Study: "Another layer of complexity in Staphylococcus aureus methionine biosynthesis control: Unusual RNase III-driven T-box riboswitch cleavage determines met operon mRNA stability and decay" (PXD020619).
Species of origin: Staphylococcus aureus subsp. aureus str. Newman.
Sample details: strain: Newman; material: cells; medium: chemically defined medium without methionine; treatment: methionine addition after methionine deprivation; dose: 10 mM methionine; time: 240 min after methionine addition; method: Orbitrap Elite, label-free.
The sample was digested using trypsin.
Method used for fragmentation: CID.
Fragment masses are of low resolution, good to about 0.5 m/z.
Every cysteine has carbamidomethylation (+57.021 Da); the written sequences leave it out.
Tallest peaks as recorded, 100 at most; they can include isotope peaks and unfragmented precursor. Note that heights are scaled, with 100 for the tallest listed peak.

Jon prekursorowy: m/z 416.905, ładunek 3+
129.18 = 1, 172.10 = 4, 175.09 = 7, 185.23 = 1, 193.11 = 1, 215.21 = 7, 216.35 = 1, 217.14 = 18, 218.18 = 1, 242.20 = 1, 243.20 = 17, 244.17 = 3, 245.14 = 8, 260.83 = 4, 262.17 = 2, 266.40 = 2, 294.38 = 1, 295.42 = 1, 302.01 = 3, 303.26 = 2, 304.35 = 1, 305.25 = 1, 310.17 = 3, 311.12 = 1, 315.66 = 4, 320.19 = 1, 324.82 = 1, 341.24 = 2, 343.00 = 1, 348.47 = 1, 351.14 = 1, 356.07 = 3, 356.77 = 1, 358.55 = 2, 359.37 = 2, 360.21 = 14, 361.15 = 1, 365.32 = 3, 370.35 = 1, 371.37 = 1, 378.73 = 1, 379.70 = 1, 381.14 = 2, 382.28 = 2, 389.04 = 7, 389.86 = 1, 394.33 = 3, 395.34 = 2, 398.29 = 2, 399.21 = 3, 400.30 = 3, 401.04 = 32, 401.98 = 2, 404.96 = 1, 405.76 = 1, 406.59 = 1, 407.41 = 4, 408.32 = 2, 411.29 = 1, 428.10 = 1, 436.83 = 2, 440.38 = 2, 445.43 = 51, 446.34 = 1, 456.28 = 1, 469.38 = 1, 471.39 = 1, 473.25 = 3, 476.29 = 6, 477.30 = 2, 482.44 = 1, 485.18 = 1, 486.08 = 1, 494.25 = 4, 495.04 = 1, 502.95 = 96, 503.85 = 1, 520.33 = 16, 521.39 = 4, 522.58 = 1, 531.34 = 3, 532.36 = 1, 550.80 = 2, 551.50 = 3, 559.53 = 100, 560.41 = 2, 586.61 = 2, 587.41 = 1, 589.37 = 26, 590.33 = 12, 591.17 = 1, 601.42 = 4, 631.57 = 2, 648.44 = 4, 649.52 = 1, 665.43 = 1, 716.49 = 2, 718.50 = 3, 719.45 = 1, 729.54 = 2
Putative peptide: MLDLKQPIYK - almost certain
PTMs: none
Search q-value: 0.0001
From protein: S-adenosylmethionine synthase (metK, A6QHX0)
Location: 357-366
Protein's organism: Staphylococcus aureus
Observed mass: 1247.693 Da
Labelled peaks: 217.14 -> a(2) | 245.14 -> b(2) | 310.17 -> y(2) | 360.21 -> b(3) | 361.15 -> b(3) M+1 | 365.32 -> b(6)²⁺ | 445.43 -> y(7)²⁺ | 473.25 -> b(4) | 502.95 -> y(8)²⁺ | 520.33 -> y(4) | 521.39 -> y(4) M+1 | 559.53 -> y(9)²⁺ | 601.42 -> b(5) | 648.44 -> y(5) | 649.52 -> y(5) M+1 | 729.54 -> b(6)